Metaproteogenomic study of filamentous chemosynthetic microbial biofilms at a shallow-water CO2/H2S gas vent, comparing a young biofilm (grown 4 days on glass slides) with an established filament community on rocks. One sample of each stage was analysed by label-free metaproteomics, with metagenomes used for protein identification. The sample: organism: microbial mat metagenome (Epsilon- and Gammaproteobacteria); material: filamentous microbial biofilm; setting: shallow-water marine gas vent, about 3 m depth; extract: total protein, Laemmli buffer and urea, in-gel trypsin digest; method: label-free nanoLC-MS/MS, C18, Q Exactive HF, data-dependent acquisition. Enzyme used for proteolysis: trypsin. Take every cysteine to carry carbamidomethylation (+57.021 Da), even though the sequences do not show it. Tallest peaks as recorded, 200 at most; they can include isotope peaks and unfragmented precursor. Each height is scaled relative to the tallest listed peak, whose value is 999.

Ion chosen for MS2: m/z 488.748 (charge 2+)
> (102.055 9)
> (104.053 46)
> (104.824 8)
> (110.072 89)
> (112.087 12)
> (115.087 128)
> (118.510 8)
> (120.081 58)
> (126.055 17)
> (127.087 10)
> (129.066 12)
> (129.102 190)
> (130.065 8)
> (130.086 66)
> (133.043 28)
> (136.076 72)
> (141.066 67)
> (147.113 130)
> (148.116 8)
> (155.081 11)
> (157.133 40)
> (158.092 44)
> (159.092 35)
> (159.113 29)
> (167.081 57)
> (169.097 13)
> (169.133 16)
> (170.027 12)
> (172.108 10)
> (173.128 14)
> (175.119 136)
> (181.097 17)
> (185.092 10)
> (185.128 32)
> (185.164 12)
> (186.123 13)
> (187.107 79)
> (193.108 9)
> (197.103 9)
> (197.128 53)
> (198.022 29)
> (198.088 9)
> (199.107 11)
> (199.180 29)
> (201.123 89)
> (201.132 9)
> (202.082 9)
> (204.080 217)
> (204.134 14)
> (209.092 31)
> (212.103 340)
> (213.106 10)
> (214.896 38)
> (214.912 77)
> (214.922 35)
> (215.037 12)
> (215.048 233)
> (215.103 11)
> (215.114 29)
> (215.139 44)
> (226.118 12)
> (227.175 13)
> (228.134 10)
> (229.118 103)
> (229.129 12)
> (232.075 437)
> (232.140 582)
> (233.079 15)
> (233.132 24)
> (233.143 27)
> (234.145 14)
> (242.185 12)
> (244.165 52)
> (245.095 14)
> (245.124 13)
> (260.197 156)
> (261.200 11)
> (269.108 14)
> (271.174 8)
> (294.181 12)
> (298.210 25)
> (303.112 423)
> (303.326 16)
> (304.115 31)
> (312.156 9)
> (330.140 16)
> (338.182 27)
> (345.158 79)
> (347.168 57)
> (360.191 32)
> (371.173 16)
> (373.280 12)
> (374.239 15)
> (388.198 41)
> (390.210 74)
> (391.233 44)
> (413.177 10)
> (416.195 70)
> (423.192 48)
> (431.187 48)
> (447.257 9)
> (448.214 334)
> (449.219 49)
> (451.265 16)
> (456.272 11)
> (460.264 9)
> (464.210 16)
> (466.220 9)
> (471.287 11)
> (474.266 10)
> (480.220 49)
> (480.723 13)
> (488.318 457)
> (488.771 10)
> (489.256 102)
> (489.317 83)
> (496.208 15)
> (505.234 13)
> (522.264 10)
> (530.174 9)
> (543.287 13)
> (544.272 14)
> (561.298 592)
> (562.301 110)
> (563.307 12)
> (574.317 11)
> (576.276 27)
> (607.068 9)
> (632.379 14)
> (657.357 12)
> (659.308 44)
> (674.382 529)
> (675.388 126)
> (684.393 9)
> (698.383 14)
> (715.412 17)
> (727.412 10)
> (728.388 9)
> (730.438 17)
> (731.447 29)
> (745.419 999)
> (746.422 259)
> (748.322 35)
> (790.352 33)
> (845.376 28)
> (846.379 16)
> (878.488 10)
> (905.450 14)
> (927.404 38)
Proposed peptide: ACALLTDGR
Reliability: 75%
Competing matches: ACALITDGR (prob. 25%)
Leucine and isoleucine cannot be told apart here.
Precursor neutral mass: 975.481 Da
Ion assignments (first sequence): 745.419 y7, 561.298 y5, 232.140 y2, 674.382 y6, 232.075 b2, 303.112 b3, 448.214 y4, 746.422 y7 iso1, 204.080 a2, 175.119 y1, 675.388 y6 iso1, 562.301 y5 iso1, 345.158 int. CAL, 416.195 b4, 347.168 y3, 197.128 int. LT-H2O, 449.219 y4 iso1, 431.187 y4-NH3, 158.092 y1-NH3, 215.139 int. LT, 388.198 a4, 157.133 int. AL-CO, 185.128 int. AL, 304.115 b3 iso1, 199.180 int. LL-CO, 215.114 y2-NH3, 133.043 Imm-C(cam), 233.143 y2 iso1, 298.210 int. ALL, 330.140 y3-NH3, 233.079 b2 iso1, 544.272 y5-NH3, 905.450 y8, 543.287 y5-H2O, 227.175 int. LL, 112.087 Imm-R-NH3, 563.307 y5 iso2, 657.357 y6-NH3, 727.412 y7-H2O, 728.388 y7-NH3